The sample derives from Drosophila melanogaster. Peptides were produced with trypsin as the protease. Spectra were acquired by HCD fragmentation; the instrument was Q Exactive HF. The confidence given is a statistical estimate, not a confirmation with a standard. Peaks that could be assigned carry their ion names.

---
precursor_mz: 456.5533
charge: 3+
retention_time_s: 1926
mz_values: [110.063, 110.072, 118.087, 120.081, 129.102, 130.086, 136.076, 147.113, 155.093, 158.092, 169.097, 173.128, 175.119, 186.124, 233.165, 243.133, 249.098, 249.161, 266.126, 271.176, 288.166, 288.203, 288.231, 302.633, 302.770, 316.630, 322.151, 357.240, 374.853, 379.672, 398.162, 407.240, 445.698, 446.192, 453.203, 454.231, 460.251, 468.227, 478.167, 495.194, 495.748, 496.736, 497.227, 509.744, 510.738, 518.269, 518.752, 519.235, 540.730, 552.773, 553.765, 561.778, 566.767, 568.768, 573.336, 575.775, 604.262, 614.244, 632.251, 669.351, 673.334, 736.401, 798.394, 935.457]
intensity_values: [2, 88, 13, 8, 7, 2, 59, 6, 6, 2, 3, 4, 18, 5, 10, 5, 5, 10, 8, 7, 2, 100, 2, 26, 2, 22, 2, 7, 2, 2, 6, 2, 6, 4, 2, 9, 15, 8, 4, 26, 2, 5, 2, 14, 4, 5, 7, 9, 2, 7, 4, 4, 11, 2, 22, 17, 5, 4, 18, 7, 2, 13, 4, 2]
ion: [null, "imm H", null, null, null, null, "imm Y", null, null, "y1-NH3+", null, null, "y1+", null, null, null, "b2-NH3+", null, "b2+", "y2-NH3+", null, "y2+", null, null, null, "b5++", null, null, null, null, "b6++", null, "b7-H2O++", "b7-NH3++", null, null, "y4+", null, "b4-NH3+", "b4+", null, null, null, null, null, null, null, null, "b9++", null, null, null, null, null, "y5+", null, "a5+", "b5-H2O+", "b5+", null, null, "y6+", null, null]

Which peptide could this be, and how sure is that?
HQNDHYIGDIR
ID confidence: 0.99

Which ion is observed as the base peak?
mz=288.203; ion=y2+; description=the last 2 residues (IR), charge 1+